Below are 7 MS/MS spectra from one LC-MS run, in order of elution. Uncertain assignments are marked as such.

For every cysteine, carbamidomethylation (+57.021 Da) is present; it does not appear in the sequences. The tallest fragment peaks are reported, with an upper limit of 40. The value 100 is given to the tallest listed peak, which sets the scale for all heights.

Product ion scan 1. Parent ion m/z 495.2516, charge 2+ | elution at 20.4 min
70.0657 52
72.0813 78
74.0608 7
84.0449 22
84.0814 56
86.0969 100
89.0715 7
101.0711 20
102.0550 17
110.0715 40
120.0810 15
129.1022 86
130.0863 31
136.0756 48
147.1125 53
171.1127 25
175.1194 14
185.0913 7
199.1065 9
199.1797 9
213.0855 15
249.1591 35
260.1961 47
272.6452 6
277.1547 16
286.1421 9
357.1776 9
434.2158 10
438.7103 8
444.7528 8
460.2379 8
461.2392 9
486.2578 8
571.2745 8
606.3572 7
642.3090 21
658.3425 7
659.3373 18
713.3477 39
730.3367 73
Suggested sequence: LYAAHMQR
Estimated confidence: fairly confident
Alternative assignments: none close
Interpreted peaks:
- immonium Q-NH3, 84.0449
- immonium L/I, 86.0969
- immonium Q, 101.0711
- immonium H, 110.0715
- immonium Y, 136.0756
- y1, 175.1194
- a2, 249.1591
- b2, 277.1547
- y4(2+), 286.1421
- y6(2+), 357.1776
- y3, 434.2158
- y7(2+), 438.7103
- y4, 571.2745
- y5, 642.3090
- y6, 713.3477

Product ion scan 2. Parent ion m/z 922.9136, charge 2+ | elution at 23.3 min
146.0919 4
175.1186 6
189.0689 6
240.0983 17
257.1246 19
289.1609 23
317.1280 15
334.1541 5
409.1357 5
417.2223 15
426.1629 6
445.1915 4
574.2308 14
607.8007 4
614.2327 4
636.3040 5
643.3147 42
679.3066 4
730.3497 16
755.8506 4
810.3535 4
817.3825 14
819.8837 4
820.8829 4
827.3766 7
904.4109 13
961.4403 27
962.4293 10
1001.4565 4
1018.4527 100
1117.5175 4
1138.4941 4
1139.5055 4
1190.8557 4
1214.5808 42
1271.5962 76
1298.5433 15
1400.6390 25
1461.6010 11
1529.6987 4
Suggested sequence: GMQQEGPVGGSSSPEQGGR
Estimated confidence: confident
Alternative assignments: none close
Interpreted peaks:
- y1, 175.1186
- b2, 189.0689
- int(QQ), 257.1246
- y3, 289.1609
- b3, 317.1280
- y4, 417.2223
- b4, 445.1915
- b5, 574.2308
- y13(2+), 607.8007
- b6-NH3, 614.2327
- y14(2+), 636.3040
- y6, 643.3147
- y7, 730.3497
- y16-H2O(2+), 755.8506
- b8-NH3, 810.3535
- y8, 817.3825
- y17-H2O(2+), 819.8837
- b8, 827.3766
- y9, 904.4109
- y10, 961.4403
- y11, 1018.4527
- y12, 1117.5175
- y13, 1214.5808
- y14, 1271.5962
- y15, 1400.6390

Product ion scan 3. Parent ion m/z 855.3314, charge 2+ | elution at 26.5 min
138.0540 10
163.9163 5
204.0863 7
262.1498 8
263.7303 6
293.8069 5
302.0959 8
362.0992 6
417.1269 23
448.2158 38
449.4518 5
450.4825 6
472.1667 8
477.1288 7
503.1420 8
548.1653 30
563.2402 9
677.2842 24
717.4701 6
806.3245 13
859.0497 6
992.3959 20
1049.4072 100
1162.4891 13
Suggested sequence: unassigned

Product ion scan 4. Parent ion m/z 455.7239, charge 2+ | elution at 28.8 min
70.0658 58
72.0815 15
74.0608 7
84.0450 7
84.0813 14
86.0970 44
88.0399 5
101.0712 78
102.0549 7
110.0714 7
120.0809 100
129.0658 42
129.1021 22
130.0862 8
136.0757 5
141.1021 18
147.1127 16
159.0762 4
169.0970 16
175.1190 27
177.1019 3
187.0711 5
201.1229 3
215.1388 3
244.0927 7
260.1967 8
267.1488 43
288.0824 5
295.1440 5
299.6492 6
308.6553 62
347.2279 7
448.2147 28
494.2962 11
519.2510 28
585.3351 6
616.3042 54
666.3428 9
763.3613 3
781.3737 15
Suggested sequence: FFPDTAGR
Estimated confidence: leaning
Alternative assignments: none close
Interpreted peaks:
- immonium P, 70.0658
- immonium T, 74.0608
- immonium D, 88.0399
- int(AG-CO), 101.0712
- immonium F, 120.0809
- int(AG), 129.0658
- y1, 175.1190
- a2, 267.1488
- b2, 295.1440
- y6-H2O(2+), 299.6492
- y6(2+), 308.6553
- y5, 519.2510
- y6, 616.3042

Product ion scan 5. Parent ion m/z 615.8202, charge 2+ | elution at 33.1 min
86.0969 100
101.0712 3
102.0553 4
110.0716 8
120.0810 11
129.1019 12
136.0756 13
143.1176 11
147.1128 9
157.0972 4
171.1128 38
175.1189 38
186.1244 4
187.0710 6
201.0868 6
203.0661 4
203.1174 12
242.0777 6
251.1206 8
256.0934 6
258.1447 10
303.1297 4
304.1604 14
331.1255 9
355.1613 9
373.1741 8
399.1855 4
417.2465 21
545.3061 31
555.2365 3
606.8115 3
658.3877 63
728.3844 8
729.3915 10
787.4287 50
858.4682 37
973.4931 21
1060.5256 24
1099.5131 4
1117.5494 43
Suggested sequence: KEGEAPTTLER
Estimated confidence: leaning
Alternative assignments: none close
Interpreted peaks:
- immonium L/I, 86.0969
- immonium E, 102.0553
- y1, 175.1189
- b2, 258.1447
- y2, 304.1604
- int(GEAP), 355.1613
- b8-NH3(2+), 399.1855
- y3, 417.2465
- prec-H2O(2+), 606.8115
- y7, 787.4287
- y9, 973.4931

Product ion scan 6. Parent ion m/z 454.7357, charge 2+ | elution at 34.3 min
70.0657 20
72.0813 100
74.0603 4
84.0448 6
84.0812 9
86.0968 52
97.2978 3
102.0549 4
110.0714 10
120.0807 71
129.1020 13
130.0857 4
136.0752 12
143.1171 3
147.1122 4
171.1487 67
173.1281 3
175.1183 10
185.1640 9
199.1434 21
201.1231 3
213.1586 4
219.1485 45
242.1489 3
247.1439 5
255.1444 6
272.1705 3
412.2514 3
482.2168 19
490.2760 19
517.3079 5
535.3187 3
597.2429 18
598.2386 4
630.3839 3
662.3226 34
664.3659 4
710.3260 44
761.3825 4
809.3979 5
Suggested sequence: FVGDFAPR
Estimated confidence: fairly confident
Alternative assignments: none close
Interpreted peaks:
- immonium P, 70.0657
- immonium V, 72.0813
- immonium F, 120.0807
- y1, 175.1183
- a2, 219.1485
- b2, 247.1439
- y2-NH3, 255.1444
- y2, 272.1705
- y4, 490.2760
- y6, 662.3226
Further peaks fit a co-eluting peptide: VVIDCFR, charge 2, m/z 454.74; its peaks: b2 199.1434, y3 482.2168, y4 597.2429, y5 710.3260, y6 809.3979

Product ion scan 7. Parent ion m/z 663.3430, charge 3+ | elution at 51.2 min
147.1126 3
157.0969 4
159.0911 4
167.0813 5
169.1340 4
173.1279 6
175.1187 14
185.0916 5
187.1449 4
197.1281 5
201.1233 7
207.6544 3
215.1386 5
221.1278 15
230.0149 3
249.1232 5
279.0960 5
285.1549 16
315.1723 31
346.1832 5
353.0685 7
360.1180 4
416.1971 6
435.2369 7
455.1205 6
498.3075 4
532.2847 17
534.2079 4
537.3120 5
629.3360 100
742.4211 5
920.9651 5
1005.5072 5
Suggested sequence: GVQMVTSLSDDLLPSVNGR
Estimated confidence: fairly confident
Alternative assignments: none close
Interpreted peaks:
- b2, 157.0969
- int(PS-H2O), 167.0813
- int(VT-CO), 173.1279
- y1, 175.1187
- int(PS), 185.0916
- int(VT), 201.1233
- b3, 285.1549
- y6(2+), 315.1723
- y3, 346.1832
- b4, 416.1971
- y5, 532.2847
- y6, 629.3360
- y7, 742.4211

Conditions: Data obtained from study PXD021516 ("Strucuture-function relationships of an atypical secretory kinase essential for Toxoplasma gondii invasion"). Sampled organism(s): Toxoplasma gondii GT1. The peptides result from digestion with trypsin. Acquisition instrument: Q Exactive Plus.